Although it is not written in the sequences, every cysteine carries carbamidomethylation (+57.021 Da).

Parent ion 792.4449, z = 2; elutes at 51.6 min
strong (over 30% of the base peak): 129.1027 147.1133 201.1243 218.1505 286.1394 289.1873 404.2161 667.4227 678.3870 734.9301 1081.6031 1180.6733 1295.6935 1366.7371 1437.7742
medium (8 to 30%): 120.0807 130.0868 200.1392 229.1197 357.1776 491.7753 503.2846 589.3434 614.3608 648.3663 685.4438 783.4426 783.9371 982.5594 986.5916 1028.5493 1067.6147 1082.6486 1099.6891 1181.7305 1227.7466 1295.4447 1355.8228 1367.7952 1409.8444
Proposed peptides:
- DLGAQLDRLVVDAAK | 99%
Precursor mass error: +4.7 ppm
Protein: Arf-GAP with coiled-coil, ANK repeat and PH domain-containing protein 2 (ACAP2, Q15057)
Position in protein: 219-233
Measured neutral mass: 1582.875 Da
Explained peaks:
- y1-H2O, 129.1027
- y1-NH3, 130.0868
- y1, 147.1133
- y2-H2O, 200.1392
- a2, 201.1243
- y2, 218.1505
- b2, 229.1197
- b3, 286.1394
- y3, 289.1873
- b4, 357.1776
- y4, 404.2161
- b9²⁺, 491.7753
- y5, 503.2846
- y11²⁺, 614.3608
- y13²⁺, 678.3870
- y14²⁺, 734.9301
- precursor-H2O²⁺, 783.4426
- precursor-NH3²⁺, 783.9371
- b10, 1081.6031
- b11, 1180.6733
- b12, 1295.6935
- b13, 1366.7371
- b14, 1437.7742

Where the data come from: Sample organism: Homo sapiens. Protein cleavage by trypsin. The fragments were produced by HCD.